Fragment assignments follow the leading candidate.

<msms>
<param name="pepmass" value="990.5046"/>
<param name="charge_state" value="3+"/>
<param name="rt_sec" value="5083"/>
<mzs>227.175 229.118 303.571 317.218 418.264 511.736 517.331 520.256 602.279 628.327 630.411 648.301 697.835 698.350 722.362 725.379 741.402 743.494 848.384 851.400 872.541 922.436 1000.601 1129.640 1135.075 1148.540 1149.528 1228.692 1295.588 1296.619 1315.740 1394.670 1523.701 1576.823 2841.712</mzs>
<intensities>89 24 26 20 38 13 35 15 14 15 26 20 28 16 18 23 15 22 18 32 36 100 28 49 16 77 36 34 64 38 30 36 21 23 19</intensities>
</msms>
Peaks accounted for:
y3 +GIK 317.218
y4 +T 418.264
y5 +V 517.331
y6 +L 630.411
y7 +I 743.494
y8 +E 872.541
y9 +Q 1000.601
y10 +E 1129.640
y11 +V 1228.692
y12 +S 1315.740
b7 722.362
b8 +E 851.400
b9 +A 922.436
b11 +PE 1148.540
b12 +F 1295.588
b12²⁺ 648.301
b13 +V 1394.670
b13²⁺ 697.835
b14 +E 1523.701
int(IL) 227.175
int(VE) 229.118
int(PEFVE) 602.279
Rank 1: (-17.03)-QFAAIHAEAPEFVEMSVEQEILVTGIK
Chance of being right: 0.99
Other contenders: -
Modified residues: cyclisation to pyroglutamate on the N-terminus; Theoretical neutral mass: 2968.4892 Da; Intensity explained: 75%; Bond coverage: 17 of 26; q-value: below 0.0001; Source protein: ATP synthase F(1) complex catalytic subunit beta, mitochondrial (ATP5F1B, P00829); Location: 162-188; Residues the ladder does not order: Q1-A7, P10-E11, G25-K27

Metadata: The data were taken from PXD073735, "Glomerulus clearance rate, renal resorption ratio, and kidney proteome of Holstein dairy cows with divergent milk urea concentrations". The analysed material came from Bos taurus. Sample conditions: strain: German Holstein; material: kidney cortex and medulla; medium: total mixed ration, 15% crude protein. Peptides were generated by digestion with trypsin. Data were collected on Q Exactive HF.